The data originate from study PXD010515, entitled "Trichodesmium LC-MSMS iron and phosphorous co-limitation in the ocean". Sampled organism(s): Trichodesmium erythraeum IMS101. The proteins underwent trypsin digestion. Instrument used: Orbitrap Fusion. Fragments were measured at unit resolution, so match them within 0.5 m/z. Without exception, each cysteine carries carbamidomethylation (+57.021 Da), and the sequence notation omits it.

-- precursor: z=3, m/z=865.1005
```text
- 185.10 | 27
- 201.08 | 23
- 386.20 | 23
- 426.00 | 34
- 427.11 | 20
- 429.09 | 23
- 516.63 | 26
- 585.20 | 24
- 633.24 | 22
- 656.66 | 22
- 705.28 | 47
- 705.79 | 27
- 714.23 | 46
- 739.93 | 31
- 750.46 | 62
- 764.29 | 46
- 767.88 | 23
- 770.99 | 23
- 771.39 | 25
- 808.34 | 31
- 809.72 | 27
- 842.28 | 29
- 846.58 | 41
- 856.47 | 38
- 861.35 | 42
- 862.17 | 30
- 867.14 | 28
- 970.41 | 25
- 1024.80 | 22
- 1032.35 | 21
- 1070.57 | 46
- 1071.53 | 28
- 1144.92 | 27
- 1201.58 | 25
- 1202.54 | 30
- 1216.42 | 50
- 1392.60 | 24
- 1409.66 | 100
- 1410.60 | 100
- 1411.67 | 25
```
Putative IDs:
1. QEGQPTVETTIPNLDKQEAQPNR, 0.90
Molecular formula: C108H177N33O41
Intensity explained: 34%
Bond coverage: 7 of 22
From protein: Sulfite reductase [ferredoxin] (Tery_3544, Q10YP3)
Location: 777-799
Organism: Trichodesmium erythraeum
Precursor neutral mass: 2592.280 Da
Stretches of unproven order: Q1-I11, N13-D15, A19-Q20, P21-R23
Assigned peaks: {"y12": 1409.66, "y12+i": 1410.60, "y12^2": 705.28, "y6": 714.23, "y7": 842.28, "y8": 970.41, "b22-NH3^2 or b22-H2O^2": 1201.58, "y5": 585.20, "y12-NH3": 1392.60, "y3": 386.20, "y11^2": 656.66}